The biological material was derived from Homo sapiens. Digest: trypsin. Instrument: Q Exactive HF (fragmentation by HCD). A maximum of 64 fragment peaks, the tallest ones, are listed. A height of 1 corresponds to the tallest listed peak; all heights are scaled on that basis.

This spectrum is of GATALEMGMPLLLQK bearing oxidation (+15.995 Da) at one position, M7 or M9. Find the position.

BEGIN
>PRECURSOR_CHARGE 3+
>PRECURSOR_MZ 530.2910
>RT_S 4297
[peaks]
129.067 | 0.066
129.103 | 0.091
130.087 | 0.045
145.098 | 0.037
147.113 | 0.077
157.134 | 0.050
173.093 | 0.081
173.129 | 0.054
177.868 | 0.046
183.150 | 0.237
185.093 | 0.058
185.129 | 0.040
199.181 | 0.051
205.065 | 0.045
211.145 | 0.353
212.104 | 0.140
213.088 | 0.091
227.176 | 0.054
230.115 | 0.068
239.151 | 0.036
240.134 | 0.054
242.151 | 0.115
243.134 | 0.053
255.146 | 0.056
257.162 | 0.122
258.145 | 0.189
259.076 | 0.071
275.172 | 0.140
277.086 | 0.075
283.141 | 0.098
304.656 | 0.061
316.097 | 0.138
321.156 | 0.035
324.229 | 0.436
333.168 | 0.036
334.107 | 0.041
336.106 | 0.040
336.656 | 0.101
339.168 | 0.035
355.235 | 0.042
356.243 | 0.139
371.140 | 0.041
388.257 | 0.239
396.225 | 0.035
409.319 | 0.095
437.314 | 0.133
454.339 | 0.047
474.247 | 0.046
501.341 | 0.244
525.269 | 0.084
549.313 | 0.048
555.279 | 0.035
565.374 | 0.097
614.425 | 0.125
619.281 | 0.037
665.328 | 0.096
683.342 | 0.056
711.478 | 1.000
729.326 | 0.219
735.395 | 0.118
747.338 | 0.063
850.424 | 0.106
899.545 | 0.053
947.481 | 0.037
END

The modification resides on M7; written in full, GATALEM[+15.9949]GMPLLLQK. Take b8 at 747.338 and y8 at 899.545: this evidence fits M7 and not M9.

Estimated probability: 99%
Matched peaks:
- 129.067: b2
- 129.103: y1-H2O
- 130.087: y1-NH3
- 145.098: int AT-CO
- 147.113: y1
- 157.134: int AL-CO
- 173.093: int AT
- 183.150: int PL-CO
- 185.129: int AL
- 199.181: int LL-CO
- 205.065: int M[+15.9949]G
- 211.145: int PL
- 212.104: b3-H2O
- 227.176: int LL
- 230.115: b3
- 242.151: int LQ
- 243.134: int LE
- 257.162: y2-H2O
- 258.145: y2-NH3
- 259.076: int EM[+15.9949]-H2O
- 275.172: y2
- 277.086: int EM[+15.9949]
- 283.141: b4-H2O
- 316.097: int EM[+15.9949]G-H2O
- 324.229: int PLL
- 334.107: int EM[+15.9949]G
- 336.106: int M[+15.9949]GM
- 355.235: int LLQ
- 356.243: y6 2+
- 388.257: y3
- 396.225: b5-H2O
- 437.314: int PLLL
- 501.341: y4
- 525.269: b6-H2O
- 565.374: int PLLLQ
- 614.425: y5
- 683.342: b8-CH4SO
- 711.478: y6
- 729.326: b8-H2O
- 747.338: b8
- 899.545: y8